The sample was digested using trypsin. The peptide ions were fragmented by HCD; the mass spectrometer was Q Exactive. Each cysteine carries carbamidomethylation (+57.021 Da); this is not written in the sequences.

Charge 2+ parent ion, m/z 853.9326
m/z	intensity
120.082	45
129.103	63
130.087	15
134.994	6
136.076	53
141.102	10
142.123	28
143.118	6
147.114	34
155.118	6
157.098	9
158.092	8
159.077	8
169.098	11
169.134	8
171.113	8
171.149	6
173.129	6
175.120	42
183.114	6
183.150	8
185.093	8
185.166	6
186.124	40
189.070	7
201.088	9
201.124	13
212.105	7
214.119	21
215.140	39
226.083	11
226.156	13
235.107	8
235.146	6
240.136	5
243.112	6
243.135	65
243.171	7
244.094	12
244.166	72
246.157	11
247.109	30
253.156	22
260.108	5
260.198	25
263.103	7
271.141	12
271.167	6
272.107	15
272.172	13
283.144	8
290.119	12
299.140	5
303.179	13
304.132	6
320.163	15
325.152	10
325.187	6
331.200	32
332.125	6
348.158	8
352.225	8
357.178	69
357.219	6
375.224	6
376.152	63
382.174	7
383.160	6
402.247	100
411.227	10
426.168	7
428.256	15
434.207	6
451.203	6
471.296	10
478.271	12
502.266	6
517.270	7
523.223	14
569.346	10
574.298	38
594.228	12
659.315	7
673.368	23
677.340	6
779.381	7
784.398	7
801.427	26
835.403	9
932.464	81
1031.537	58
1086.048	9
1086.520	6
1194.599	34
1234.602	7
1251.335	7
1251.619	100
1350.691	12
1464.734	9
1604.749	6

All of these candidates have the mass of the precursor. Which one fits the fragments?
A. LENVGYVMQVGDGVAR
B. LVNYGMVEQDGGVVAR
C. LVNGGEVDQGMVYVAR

Selected: A, LENVGYVMQVGDGVAR. b and y ions matched to peaks: 15 for A, 4 for B and 3 for C.

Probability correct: 99%
Explained peaks: 175.120 is y1; 246.157 is y2; 402.247 is y4; 517.270 is y5; 574.298 is y6; 673.368 is y7; 801.427 is y8; 932.464 is y9; 1031.537 is y10; 1194.599 is y11; 1251.619 is y12; 1350.691 is y13; 1464.734 is y14; 243.135 is b2; 357.178 is b3; 158.092 is y1-NH3; 784.398 is y8-NH3; 1234.602 is y12-NH3; 215.140 is a2; 129.103 is int(VG-CO); 143.118 is int(VA-CO); 157.098 is int(VG); 171.113 is int(VA); 186.124 is int(NV-CO); 214.119 is int(NV); 226.083 is int(EN-H2O); 244.094 is int(EN); 260.108 is int(MQ); 271.141 is int(NVG); 320.163 is int(VGY); 434.207 is int(NVGY); 451.203 is int(GYVM); 136.076 is imm Y